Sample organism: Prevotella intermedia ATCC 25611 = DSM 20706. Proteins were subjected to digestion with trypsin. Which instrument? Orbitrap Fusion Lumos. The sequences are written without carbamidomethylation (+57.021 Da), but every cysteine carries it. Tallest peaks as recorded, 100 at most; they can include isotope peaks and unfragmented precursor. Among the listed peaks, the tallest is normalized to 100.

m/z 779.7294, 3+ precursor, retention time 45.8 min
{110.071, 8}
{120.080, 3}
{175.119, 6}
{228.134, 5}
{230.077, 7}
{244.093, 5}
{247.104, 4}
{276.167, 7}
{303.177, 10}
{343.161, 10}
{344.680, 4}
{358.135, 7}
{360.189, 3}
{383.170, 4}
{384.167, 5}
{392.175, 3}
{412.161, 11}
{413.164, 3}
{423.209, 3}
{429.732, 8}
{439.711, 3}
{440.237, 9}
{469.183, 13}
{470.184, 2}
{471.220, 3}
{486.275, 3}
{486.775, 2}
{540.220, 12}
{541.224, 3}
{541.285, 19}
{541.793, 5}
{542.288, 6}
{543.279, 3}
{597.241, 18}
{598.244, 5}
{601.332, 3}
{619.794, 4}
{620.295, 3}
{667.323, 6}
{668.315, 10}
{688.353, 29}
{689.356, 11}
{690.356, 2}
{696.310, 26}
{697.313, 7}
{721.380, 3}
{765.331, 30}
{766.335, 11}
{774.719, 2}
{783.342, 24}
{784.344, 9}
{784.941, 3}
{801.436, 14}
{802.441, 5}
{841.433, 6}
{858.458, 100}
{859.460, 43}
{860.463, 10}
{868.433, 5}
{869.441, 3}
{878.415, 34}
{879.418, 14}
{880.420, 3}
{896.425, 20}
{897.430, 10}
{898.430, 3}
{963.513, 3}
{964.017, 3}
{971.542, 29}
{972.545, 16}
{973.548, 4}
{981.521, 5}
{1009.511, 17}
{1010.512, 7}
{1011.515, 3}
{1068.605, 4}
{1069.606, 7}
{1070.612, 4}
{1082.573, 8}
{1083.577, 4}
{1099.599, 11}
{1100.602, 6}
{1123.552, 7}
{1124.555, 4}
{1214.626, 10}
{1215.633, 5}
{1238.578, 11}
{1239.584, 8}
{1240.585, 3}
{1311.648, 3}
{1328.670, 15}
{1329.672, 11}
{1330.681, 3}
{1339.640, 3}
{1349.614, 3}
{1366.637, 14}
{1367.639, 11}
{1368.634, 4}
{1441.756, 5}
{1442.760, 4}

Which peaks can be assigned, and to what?
175.119: y1 +R, 303.177: y2 +Q, 440.237: y3 +H, 541.285: y4 +T, 688.353: y5 +F, 344.680: y5^2, 801.436: y6 +L, 858.458: y7 +G, 429.732: y7^2, 971.542: y8 +I, 486.275: y8^2, 1099.599: y9 +Q, 1214.626: y10 +D, 1328.670: y11 +N, 1441.756: y12 +L, 721.380: y12^2, 963.513: y18^2, 412.161: b3 +(pyro)-QYH, 469.183: b4 +G, 540.220: b5 +A, 597.241: b6 +G, 696.310: b7 +V, 783.342: b8 +S, 392.175: b8^2, 896.425: b9 +I, 1009.511: b10 +L, 1123.552: b11 +N, 1238.578: b12 +D, 619.794: b12^2, 1366.637: b13 +Q, 423.209: y3-NH3, 841.433: y7-NH3, 1082.573: y9-NH3, 541.793: y9-NH3^2, 1311.648: y11-NH3, 765.331: b8-H2O, 383.170: b8-H2O^2, 878.415: b9-H2O, 439.711: b9-H2O^2, 1349.614: b13-NH3, 384.167: a3, 668.315: a7, 868.433: a9, 981.521: a10, 228.134: internal LN, 230.077: internal ND, 244.093: internal DQ, 343.161: internal LND, 358.135: internal NDQ, 471.220: internal LNDQ, 110.071: imm H, 120.080: imm F, 413.164: b3 13C, 470.184: b4 13C, 486.775: y8^2 13C, 541.224: b5 13C, 542.288: y4 13C, 598.244: b6 13C, 620.295: b12^2 13C, 689.356: y5 13C, 690.356: y5 13C2, 697.313: b7 13C, 766.335: b8-H2O 13C, 784.344: b8 13C, 802.441: y6 13C, 859.460: y7 13C, 860.463: y7 13C2, 869.441: a9 13C, 879.418: b9-H2O 13C, 880.420: b9-H2O 13C2, 897.430: b9 13C, 898.430: b9 13C2, 964.017: y18^2 13C, 972.545: y8 13C, 973.548: y8 13C2, 1010.512: b10 13C, 1011.515: b10 13C2, 1083.577: y9-NH3 13C, 1100.602: y9 13C, 1124.555: b11 13C, 1215.633: y10 13C, 1239.584: b12 13C, 1240.585: b12 13C2, 1329.672: y11 13C, 1330.681: y11 13C2, 1367.639: b13 13C, 1368.634: b13 13C2, 1442.760: y12 13C

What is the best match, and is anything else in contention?
(pyro)-QYHGAGVSILNDQIGLFTHQR [firm]

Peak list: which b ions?
b3, b4, b5, b6, b7, b8, b9, b10, b11, b12 and b13.